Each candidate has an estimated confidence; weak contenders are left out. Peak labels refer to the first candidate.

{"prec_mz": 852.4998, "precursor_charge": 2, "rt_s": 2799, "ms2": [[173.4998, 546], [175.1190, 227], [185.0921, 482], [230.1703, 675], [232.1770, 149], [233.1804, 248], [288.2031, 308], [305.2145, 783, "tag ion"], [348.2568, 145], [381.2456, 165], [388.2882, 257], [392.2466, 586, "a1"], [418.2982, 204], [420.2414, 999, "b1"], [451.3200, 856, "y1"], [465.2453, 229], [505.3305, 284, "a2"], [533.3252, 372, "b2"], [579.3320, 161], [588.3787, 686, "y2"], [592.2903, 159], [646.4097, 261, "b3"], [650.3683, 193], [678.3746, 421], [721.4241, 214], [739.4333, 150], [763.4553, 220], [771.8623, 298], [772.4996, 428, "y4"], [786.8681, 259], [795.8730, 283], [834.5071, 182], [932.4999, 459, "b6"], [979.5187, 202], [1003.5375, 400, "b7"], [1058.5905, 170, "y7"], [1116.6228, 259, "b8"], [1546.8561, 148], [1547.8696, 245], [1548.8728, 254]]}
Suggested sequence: [TMTpro]-DIINGDAIHK[TMTpro] 0.99
Mass error: -0.7 ppm; Share of listed intensity explained: 48%; Backbone bonds with an ion: 7 of 9; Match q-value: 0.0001; Observed mass: 1702.985 Da

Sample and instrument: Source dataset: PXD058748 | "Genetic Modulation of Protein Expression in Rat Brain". In terms of species, the sample is from Rattus norvegicus. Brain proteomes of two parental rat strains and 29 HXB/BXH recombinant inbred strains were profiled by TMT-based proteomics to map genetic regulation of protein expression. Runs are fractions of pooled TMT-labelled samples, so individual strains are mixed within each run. Cleavage enzyme: trypsin. Mass spectrometer: Orbitrap Fusion. Fragmentation method: HCD.